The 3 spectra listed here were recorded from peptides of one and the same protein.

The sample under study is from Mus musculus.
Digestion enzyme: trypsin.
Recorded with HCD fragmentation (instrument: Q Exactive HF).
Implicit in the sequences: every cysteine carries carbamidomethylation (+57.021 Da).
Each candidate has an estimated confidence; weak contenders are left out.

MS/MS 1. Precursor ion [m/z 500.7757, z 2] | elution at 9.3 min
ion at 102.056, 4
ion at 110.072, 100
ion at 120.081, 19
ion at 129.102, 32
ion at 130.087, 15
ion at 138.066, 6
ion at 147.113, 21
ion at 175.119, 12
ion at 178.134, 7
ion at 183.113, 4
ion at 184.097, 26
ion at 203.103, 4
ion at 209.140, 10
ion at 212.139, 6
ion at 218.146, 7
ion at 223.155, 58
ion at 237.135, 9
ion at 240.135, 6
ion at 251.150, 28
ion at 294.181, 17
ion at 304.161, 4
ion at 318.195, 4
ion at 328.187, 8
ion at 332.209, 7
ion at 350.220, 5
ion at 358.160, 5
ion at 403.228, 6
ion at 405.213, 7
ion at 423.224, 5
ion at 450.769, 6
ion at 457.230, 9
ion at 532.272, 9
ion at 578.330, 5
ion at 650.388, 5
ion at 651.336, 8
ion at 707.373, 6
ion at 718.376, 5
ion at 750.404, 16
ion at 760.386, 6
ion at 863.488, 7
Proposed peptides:
* HIVK[Succinyl]EFK (prob. 99%)
Identified fragments: immonium E at 102.06; immonium H at 110.07; immonium F at 120.08; y1-18 at 129.10; y1-17 at 130.09; y1 at 147.11; a2 at 223.16; b2 at 251.15; y2 at 294.18; int VK[Succinyl] at 328.19; b3-18 at 332.21; b3 at 350.22; int K[Succinyl]E at 358.16; y3-18 at 405.21; y3 at 423.22; int VK[Succinyl]E at 457.23; b4 at 578.33; y4 at 651.34; b5 at 707.37; y5 at 750.40; y6 at 863.49

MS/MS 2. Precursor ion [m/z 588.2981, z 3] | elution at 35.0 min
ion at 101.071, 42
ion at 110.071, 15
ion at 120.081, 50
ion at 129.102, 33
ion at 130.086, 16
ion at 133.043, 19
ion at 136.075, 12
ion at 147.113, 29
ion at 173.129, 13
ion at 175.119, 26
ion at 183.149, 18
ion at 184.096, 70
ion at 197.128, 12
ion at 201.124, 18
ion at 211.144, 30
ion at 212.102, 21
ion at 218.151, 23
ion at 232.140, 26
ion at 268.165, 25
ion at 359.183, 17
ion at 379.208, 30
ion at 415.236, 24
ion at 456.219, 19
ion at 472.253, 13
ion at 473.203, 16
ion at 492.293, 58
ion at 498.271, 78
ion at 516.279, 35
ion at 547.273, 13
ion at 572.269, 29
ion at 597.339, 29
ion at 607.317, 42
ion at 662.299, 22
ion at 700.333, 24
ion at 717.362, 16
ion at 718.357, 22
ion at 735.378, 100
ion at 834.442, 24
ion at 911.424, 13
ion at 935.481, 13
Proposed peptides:
* M[Oxidation]PK[Succinyl]VQQTVQDLFGR (prob. 99%)
Identified fragments: immonium Q at 101.07; immonium F at 120.08; int TV-28 at 173.13; y1 at 175.12; int TV at 201.12; y2 at 232.14; y6-18(2+) at 359.18; y3 at 379.21; b7-18(2+) at 456.22; b3 at 473.20; y4 at 492.29; b4 at 572.27; y5 at 607.32; b5 at 700.33; y6-18 at 717.36; y6-17 at 718.36; y6 at 735.38; y7 at 834.44; b7-18 at 911.42; y8 at 935.48

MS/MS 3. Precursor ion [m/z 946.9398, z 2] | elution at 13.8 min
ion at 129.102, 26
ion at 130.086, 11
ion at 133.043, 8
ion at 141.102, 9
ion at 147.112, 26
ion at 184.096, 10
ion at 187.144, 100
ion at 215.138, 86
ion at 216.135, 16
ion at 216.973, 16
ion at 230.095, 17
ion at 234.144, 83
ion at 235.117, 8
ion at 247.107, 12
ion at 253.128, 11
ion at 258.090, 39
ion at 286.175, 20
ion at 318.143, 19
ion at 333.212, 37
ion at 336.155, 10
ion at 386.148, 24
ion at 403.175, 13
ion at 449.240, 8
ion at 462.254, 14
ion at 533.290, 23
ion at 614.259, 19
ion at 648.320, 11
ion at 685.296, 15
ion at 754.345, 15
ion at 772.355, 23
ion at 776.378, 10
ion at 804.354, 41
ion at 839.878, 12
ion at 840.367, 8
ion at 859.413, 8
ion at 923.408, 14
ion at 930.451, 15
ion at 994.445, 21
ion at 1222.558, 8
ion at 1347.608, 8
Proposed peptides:
* TIAPCQK[Succinyl]AM[Oxidation]QDAEVSK (prob. 99%)
Identified fragments: y1-18 at 129.10; y1-17 at 130.09; immonium C(cam) at 133.04; y1 at 147.11; a2 at 187.14; b2 at 215.14; y2-18 at 216.14; int PC-28 at 230.10; y2 at 234.14; int PC at 258.09; b3 at 286.18; y3 at 333.21; int PCQ at 386.15; y4 at 462.25; y5 at 533.29; int PCQK[Succinyl] at 614.26; y6 at 648.32; int PCQK[Succinyl]A at 685.30; y13-64(2+) at 772.36; y7 at 776.38; y13(2+) at 804.35; y14(2+) at 839.88; y8-64 at 859.41; y8 at 923.41; y9-64 at 930.45; y9 at 994.45; y10 at 1222.56

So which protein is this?
Stress-70 protein, mitochondrial (Hspa9, P38647).

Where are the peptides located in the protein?
HIVKEFK (285-291), TIAPCQKAMQDAEVSK (362-377), MPKVQQTVQDLFGR (392-405).

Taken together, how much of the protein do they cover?
5% of the protein: 37 of 679 residues.